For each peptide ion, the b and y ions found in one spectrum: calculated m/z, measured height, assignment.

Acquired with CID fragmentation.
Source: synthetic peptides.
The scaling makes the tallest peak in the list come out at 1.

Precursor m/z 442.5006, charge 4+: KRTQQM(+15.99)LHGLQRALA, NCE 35
> 129.422, 0.02 "b3+++"
> 143.105, 0.06 "b2++"
> 172.108, 0.01 "b4+++"
> 193.629, 0.02 "b3++"
> 203.139, 0.05 "y2"
> 215.642, 0.01 "y4++"
> 257.658, 0.09 "b4++"
> 263.806, 0.01 "b6+++"
> 274.176, 0.02 "y3"
> 279.672, 0.06 "y5++"
> 285.203, 0.01 "b2"
> 289.172, 0.01 "y8+++"
> 301.501, 0.01 "b7+++"
> 321.688, 0.02 "b5++"
> 326.866, 0.12 "y9+++"
> 336.214, 0.07 "y6++"
> 347.187, 0.25 "b8+++"
> 364.724, 0.21 "y7++"
> 366.194, 0.25 "b9+++"
> 375.878, 0.03 "y10+++"
> 395.205, 0.40 "b6++"
> 403.889, 0.12 "b10+++"
> 418.564, 1.00 "y11+++"
> 430.277, 0.58 "y4"
> 433.254, 0.09 "y8++"
> 446.575, 0.01 "b11+++"
> 451.747, 0.03 "b7++"
> 461.250, 0.02 "y12+++"
> 489.796, 0.27 "y9++"
> 498.609, 0.16 "b12+++"
> 514.310, 0.06 "b4"
> 520.277, 0.58 "b8++"
> 522.288, 0.19 "b13+++"
> 546.967, 0.91 "y14+++"
> 548.788, 0.47 "b9++"
> 558.336, 0.90 "y5"
> 559.982, 0.26 "b14+++"
> 563.313, 0.42 "y10++"
> 605.330, 0.06 "b10++"
> 627.343, 0.25 "y11++"
> 642.368, 0.02 "b5"
> 669.359, 0.01 "b11++"
> 671.420, 0.12 "y6"
> 691.372, 0.03 "y12++"
> 728.441, 0.44 "y7"
> 741.896, 0.08 "y13++"
> 747.410, 0.01 "b12++"
> 782.928, 0.01 "b13++"
> 789.404, 0.01 "b6"
> 839.470, 0.01 "b14++"
> 865.500, 0.01 "y8"
> 902.488, 0.01 "b7"
> 978.584, 0.01 "y9"
> 1125.620, 0.01 "y10"

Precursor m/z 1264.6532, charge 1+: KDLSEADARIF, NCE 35
> 357.213, 0.01 "b3"
> 435.271, 0.01 "y3"
> 444.245, 0.01 "b4"
> 506.309, 0.36 "y4"
> 573.288, 0.01 "b5"
> 621.336, 0.01 "y5"
> 644.325, 0.01 "b6"
> 692.373, 0.06 "y6"
> 759.352, 0.01 "b7"
> 821.415, 0.01 "y7"
> 830.389, 0.01 "b8"
> 908.447, 0.02 "y8"
> 986.490, 0.11 "b9"
> 1021.531, 1.00 "y9"
> 1099.574, 0.08 "b10"
> 1136.558, 0.06 "y10"

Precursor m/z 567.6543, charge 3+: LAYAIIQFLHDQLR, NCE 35
> 175.119, 0.01 "y1"
> 185.128, 0.27 "b2"
> 266.148, 0.01 "y4++"
> 288.203, 0.01 "y2"
> 334.677, 0.13 "y5++"
> 348.192, 0.25 "b3"
> 391.219, 0.17 "y6++"
> 416.262, 0.03 "y3"
> 419.229, 0.33 "b4"
> 464.754, 0.28 "y7++"
> 528.783, 0.43 "y8++"
> 531.289, 0.06 "y4"
> 532.313, 0.39 "b5"
> 585.325, 1.00 "y9++"
> 585.837, 0.94 "b10++"
> 641.867, 0.99 "y10++"
> 645.397, 0.11 "b6"
> 668.347, 0.05 "y5"
> 677.385, 0.92 "y11++"
> 773.456, 0.06 "b7"
> 781.432, 0.02 "y6"
> 794.436, 0.85 "y13++"
> 920.524, 0.02 "b8"
> 928.500, 0.02 "y7"
> 1033.608, 0.03 "b9"
> 1056.558, 0.01 "y8"
> 1169.643, 0.01 "y9"
> 1282.727, 0.01 "y10"
> 1285.694, 0.01 "b11"
> 1413.753, 0.01 "b12"

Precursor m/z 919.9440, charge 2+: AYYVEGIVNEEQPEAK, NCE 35
> 347.193, 0.01 "y3"
> 398.171, 0.06 "b3"
> 444.245, 0.75 "y4"
> 497.239, 0.06 "b4"
> 572.304, 0.14 "y5"
> 578.796, 0.01 "y10++"
> 607.307, 0.01 "y11++"
> 626.282, 0.13 "b5"
> 671.828, 0.02 "y12++"
> 683.304, 0.09 "b6"
> 701.346, 0.12 "y6"
> 721.362, 0.03 "y13++"
> 796.388, 0.37 "b7"
> 802.894, 0.13 "y14++"
> 830.389, 0.12 "y7"
> 884.425, 0.01 "y15++"
> 895.456, 0.40 "b8"
> 944.432, 0.57 "y8"
> 1009.499, 0.08 "b9"
> 1043.500, 0.57 "y9"
> 1138.542, 0.15 "b10"
> 1156.584, 0.05 "y10"
> 1213.606, 0.42 "y11"
> 1267.584, 0.25 "b11"
> 1342.649, 0.21 "y12"
> 1395.643, 1.00 "b12"
> 1441.717, 0.05 "y13"
> 1492.695, 0.01 "b13"
> 1604.780, 0.01 "y14"
> 1621.738, 0.06 "b14"
> 1692.775, 0.08 "b15"

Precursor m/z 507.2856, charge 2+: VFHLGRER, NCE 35
> 175.119, 0.25 "y1"
> 247.144, 0.04 "b2"
> 249.147, 0.01 "b4++"
> 259.146, 0.02 "y4++"
> 304.162, 0.06 "y2"
> 315.688, 0.03 "y5++"
> 355.708, 0.01 "b6++"
> 384.203, 1.00 "b3"
> 384.217, 1.00 "y6++"
> 420.230, 0.03 "b7++"
> 457.751, 0.34 "y7++"
> 460.263, 0.03 "y3"
> 517.284, 0.15 "y4"
> 554.309, 0.02 "b5"
> 630.368, 0.20 "y5"
> 710.410, 0.07 "b6"
> 767.427, 0.07 "y6"
> 839.452, 0.41 "b7"
> 914.495, 0.01 "y7"

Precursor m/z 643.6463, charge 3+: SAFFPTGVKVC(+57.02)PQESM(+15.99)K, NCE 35
> 255.615, 0.01 "y4++"
> 306.145, 0.09 "b3"
> 368.171, 0.01 "y6++"
> 381.180, 0.01 "y3"
> 448.186, 0.01 "y7++"
> 453.213, 0.12 "b4"
> 468.253, 0.01 "b9++"
> 497.720, 0.01 "y8++"
> 510.223, 0.01 "y4"
> 517.787, 0.01 "b10++"
> 550.266, 0.01 "b5"
> 597.802, 0.02 "b11++"
> 638.281, 0.01 "y5"
> 646.329, 0.01 "b12++"
> 651.314, 0.01 "b6"
> 690.336, 0.02 "y12++"
> 708.335, 0.01 "b7"
> 710.358, 0.01 "b13++"
> 735.334, 0.02 "y6"
> 738.863, 1.00 "y13++"
> 774.879, 0.01 "b14++"
> 807.404, 0.01 "b8"
> 812.397, 0.28 "y14++"
> 885.931, 0.33 "y15++"
> 891.913, 0.01 "b16++"
> 895.365, 0.01 "y7"
> 921.450, 0.01 "y16++"
> 935.499, 0.01 "b9"
> 994.433, 0.01 "y8"
> 1034.567, 0.01 "b10"
> 1194.598, 0.01 "b11"

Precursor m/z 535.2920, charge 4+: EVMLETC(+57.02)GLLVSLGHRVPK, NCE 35
> 167.117, 0.01 "y4+++"
> 172.121, 0.01 "y3++"
> 212.803, 0.01 "y5+++"
> 229.118, 0.02 "b2"
> 244.166, 0.01 "y2"
> 269.505, 0.01 "y7+++"
> 298.515, 0.01 "y8+++"
> 318.701, 0.01 "y5++"
> 331.538, 0.01 "y9+++"
> 343.234, 0.05 "y3"
> 347.211, 0.01 "y6++"
> 360.159, 0.01 "b3"
> 369.233, 0.05 "y10+++"
> 403.753, 0.02 "y7++"
> 447.269, 0.04 "y8++"
> 496.804, 0.10 "y9++"
> 499.335, 0.03 "y4"
> 512.961, 0.78 "y14+++"
> 553.346, 0.13 "y10++"
> 555.975, 0.94 "y15+++"
> 593.670, 1.00 "y16+++"
> 599.311, 0.01 "b16+++"
> 602.285, 0.03 "b5"
> 609.888, 0.03 "y11++"
> 637.350, 0.53 "y17+++"
> 638.398, 0.12 "y12++"
> 670.373, 0.01 "y18+++"
> 693.415, 0.01 "y6"
> 703.333, 0.02 "b6"
> 718.414, 0.06 "y13++"
> 768.938, 0.02 "y14++"
> 806.500, 0.01 "y7"
> 820.413, 0.01 "b15++"
> 833.459, 0.02 "y15++"
> 863.364, 0.01 "b7"
> 893.532, 0.01 "y8"
> 898.463, 0.01 "b16++"
> 920.385, 0.01 "b8"
> 955.521, 0.01 "y17++"
> 1033.469, 0.01 "b9"
> 1146.553, 0.01 "b10"

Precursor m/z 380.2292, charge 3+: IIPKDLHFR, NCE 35
> 175.119, 0.03 "y1"
> 226.665, 0.04 "b4++"
> 227.175, 0.16 "b2"
> 230.127, 0.01 "y3++"
> 284.179, 0.01 "b5++"
> 286.669, 0.27 "y4++"
> 322.187, 0.03 "y2"
> 324.228, 0.02 "b3"
> 340.721, 0.01 "b6++"
> 344.182, 0.03 "y5++"
> 408.230, 0.01 "y6++"
> 409.250, 0.01 "b7++"
> 452.323, 0.08 "b4"
> 456.756, 1.00 "y7++"
> 459.246, 0.01 "y3"
> 482.784, 0.01 "b8++"
> 513.298, 0.04 "y8++"
> 567.350, 0.09 "b5"
> 572.330, 0.06 "y4"
> 680.434, 0.01 "b6"
> 687.357, 0.02 "y5"
> 815.452, 0.01 "y6"